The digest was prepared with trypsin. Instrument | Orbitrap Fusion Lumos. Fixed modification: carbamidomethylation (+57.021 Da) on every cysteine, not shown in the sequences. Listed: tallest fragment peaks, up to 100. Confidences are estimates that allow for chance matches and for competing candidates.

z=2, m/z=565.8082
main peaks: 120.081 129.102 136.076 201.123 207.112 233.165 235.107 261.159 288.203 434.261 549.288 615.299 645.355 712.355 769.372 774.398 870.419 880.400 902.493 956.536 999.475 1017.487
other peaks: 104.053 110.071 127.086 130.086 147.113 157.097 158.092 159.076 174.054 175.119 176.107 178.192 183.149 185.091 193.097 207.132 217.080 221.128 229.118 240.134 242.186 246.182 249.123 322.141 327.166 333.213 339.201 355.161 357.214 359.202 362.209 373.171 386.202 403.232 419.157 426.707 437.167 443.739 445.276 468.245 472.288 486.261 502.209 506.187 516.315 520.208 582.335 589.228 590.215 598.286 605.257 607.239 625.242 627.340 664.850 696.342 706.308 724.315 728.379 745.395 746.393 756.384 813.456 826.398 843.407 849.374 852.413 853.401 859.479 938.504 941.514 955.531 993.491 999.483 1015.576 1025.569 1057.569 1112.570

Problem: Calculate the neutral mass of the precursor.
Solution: The calculation (m/z − 1.00728) × 2 returns 1129.602 Da.

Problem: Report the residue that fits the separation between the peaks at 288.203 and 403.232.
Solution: The difference is 115.029, which corresponds to aspartate (D), residue mass 115.027.

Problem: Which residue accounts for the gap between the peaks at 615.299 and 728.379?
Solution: Here the gap is 113.080, a match for leucine or isoleucine (L/I) with its residue mass of 113.084.

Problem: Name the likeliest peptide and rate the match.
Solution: DLKEEIDIR
Match probability: 99%

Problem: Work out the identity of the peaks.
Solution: 158.09 -> y1-17 | 175.12 -> y1 | 201.12 -> a2 | 229.12 -> b2 | 288.20 -> y2 | 339.20 -> b3-18 | 357.21 -> b3 | 386.20 -> y3-17 | 403.23 -> y3 | 468.25 -> b4-18 | 516.32 -> y4 | 615.30 -> b5 | 627.34 -> y5-18 | 645.36 -> y5 | 728.38 -> b6 | 756.38 -> y6-18 | 774.40 -> y6 | 843.41 -> b7 | 902.49 -> y7 | 1015.58 -> y8
Looks chimeric with: YAMPSSTPLYHNAIK [z=3] - 147.11 -> y1 | 235.11 -> b2 | 445.28 -> y4 | 582.34 -> y5 | 745.40 -> y6 | 955.53 -> y8